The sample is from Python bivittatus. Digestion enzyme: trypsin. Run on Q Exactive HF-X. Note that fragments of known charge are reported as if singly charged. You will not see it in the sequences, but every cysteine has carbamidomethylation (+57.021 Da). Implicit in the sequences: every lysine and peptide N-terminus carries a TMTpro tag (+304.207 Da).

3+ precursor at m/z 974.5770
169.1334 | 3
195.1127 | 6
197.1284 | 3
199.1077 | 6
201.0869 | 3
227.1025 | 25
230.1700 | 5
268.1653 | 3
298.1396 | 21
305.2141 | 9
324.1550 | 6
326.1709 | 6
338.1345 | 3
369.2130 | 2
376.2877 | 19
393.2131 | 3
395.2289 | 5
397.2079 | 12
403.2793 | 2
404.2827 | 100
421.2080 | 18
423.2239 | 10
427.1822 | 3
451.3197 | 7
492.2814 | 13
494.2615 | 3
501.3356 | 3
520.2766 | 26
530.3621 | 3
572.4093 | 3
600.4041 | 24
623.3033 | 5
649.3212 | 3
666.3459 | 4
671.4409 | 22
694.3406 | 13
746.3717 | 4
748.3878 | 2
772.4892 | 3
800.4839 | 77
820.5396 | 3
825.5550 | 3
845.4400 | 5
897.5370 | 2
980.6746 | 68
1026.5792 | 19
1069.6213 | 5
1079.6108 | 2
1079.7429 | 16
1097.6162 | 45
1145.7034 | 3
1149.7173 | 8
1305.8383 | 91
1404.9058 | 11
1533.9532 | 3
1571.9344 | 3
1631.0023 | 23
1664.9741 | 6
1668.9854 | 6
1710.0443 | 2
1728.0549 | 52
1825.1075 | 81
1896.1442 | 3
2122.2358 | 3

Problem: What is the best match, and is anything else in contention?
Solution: VPVAEPEAPPPEVPEVPKK (confidence 99%)

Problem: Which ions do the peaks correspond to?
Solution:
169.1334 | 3 internal-PV-CO
195.1127 | 6 internal-PP
197.1284 | 3 internal-PV
199.1077 | 6 internal-EP-CO
201.0869 | 3 internal-AE
227.1025 | 25 internal-EP
230.1700 | 5 unknown
268.1653 | 3 internal-PVA
298.1396 | 21 internal-AEP
305.2141 | 9 tag ion
324.1550 | 6 internal-PPE
326.1709 | 6 internal-PEV
338.1345 | 3 unknown
369.2130 | 2 unknown
376.2877 | 19 a(1)
393.2131 | 3 unknown
395.2289 | 5 unknown
397.2079 | 12 internal-PVAE
403.2793 | 2 unknown
404.2827 | 100 b(1)
421.2080 | 18 internal-PPPE
423.2239 | 10 internal-PPEV
427.1822 | 3 internal-AEPE
451.3197 | 7 y(1)
492.2814 | 13 unknown
494.2615 | 3 internal-PVAEP
501.3356 | 3 b(2)
520.2766 | 26 internal-PPPEV
530.3621 | 3 internal-PK
572.4093 | 3 a(3)
600.4041 | 24 b(3)
623.3033 | 5 internal-PVAEPE
649.3212 | 3 internal-PPEVPE
666.3459 | 4 unknown
671.4409 | 22 b(4)
694.3406 | 13 unknown
746.3717 | 4 unknown
748.3878 | 2 unknown
772.4892 | 3 a(5)
800.4839 | 77 b(5)
820.5396 | 3 unknown
825.5550 | 3 unknown
845.4400 | 5 unknown
897.5370 | 2 b(6)
980.6746 | 68 y(3)
1026.5792 | 19 b(7)
1069.6213 | 5 a(8)
1079.6108 | 2 b(8)-H2O
1079.7429 | 16 y(4)
1097.6162 | 45 b(8)
1145.7034 | 3 unknown
1149.7173 | 8 unknown
1305.8383 | 91 y(6)
1404.9058 | 11 y(7)
1533.9532 | 3 y(8)
1571.9344 | 3 unknown
1631.0023 | 23 y(9)
1664.9741 | 6 unknown
1668.9854 | 6 unknown
1710.0443 | 2 y(10)-H2O
1728.0549 | 52 y(10)
1825.1075 | 81 y(11)
1896.1442 | 3 y(12)
2122.2358 | 3 y(14)

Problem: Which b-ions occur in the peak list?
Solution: b1, b2, b3, b4, b5, b6, b7 and b8.

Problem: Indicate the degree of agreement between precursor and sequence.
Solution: A theoretical m/z of 974.5771 puts the error at -0.1 ppm.

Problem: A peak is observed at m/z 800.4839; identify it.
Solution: m/z 800.4839 corresponds to b(5), i.e. the first 5 residues (VPVAE), charge 1+.